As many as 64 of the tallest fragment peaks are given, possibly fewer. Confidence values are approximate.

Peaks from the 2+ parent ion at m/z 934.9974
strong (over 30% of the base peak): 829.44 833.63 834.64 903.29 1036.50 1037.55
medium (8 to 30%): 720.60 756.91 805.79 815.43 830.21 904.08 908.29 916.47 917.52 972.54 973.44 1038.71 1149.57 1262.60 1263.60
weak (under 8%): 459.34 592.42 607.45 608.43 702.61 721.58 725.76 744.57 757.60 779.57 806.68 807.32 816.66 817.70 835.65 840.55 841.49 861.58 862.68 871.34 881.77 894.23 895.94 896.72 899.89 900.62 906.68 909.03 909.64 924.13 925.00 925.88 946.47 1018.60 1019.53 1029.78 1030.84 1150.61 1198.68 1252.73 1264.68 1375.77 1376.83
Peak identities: 840.55 y7, 1036.50 y9, 1149.57 y10, 1262.60 y11, 1375.77 y12, 756.91 y13(2+), 607.45 b5, 720.60 b6, 833.63 b7, 1029.78 b9, 1018.60 y9-H2O, 1019.53 y9-NH3, 815.43 b7-H2O, 721.58 b6 iso1, 834.64 b7 iso1, 1037.55 y9 iso1, 1150.61 y10 iso1, 1263.60 y11 iso1, 1376.83 y12 iso1
Call: LKDHLLIPVSNSEM(ox)EK, 90%
PTMs: oxidation on M14
Calculated monoisotopic mass: 1867.9713 Da
Precursor error: +4.8 ppm
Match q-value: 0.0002
Residues the ladder does not order: L1-D3, P8-V9, S10-K16

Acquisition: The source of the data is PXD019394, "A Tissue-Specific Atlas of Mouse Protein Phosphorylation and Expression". This one is from Mus musculus. Part of a tissue atlas of mouse protein expression and phosphorylation across nine tissues. These runs hold brain protein expression profiled by GeLC-MS, with 12 gel slices, and testis phosphoproteome profiled by SCX fractionation and IMAC enrichment, with 12 fractions each injected twice. Experimental condition: run type: fraction series; material: brain; extract: whole proteome, in-gel tryptic digest; fraction: 9. enzyme=trypsin. Instrument and fragmentation method: LTQ Orbitrap, CID. Fragments were measured at unit resolution, so match them within 0.5 m/z.